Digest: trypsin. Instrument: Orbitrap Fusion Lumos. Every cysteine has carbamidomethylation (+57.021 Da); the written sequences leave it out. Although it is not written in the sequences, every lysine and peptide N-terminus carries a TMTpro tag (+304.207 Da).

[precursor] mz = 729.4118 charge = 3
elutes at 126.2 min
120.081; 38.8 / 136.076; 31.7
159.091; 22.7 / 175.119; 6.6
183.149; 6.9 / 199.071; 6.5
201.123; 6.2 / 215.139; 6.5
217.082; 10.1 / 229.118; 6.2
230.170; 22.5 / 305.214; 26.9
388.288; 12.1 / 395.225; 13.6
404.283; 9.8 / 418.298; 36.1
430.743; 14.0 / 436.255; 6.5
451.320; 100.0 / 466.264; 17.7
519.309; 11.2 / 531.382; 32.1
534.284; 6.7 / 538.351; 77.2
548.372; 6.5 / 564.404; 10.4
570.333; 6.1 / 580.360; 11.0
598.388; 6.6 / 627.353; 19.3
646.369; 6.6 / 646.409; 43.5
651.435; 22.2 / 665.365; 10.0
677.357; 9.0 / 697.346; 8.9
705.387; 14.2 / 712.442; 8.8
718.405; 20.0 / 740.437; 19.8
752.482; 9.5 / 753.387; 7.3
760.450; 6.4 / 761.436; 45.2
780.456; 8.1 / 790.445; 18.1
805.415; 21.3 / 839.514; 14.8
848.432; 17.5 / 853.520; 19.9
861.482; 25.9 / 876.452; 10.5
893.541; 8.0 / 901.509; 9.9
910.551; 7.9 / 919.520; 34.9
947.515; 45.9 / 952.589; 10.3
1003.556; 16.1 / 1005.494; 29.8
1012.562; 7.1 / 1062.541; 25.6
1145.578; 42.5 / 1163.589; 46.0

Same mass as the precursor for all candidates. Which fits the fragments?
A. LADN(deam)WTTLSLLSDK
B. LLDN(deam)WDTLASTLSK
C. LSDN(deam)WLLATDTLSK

Candidate B. b and y ions matched in the spectrum: 2 for A, 13 for B and 5 for C.

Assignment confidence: almost certain
Explained peaks:
- W immonium, 159.091
- DT-H2O internal, 199.071
- LS internal, 201.123
- TL internal, 215.139
- DT internal, 217.082
- LD internal, 229.118
- intact tag, 305.214
- b1, 418.298
- y1, 451.320
- b2, 531.382
- y2, 538.351
- b3, 646.409
- y3, 651.435
- y4, 752.482
- b4, 761.436
- y5, 839.514
- y13-NH3++, 876.452
- y6, 910.551
- a5, 919.520
- b5, 947.515
- b6, 1062.541
- b7-H2O, 1145.578
- b7, 1163.589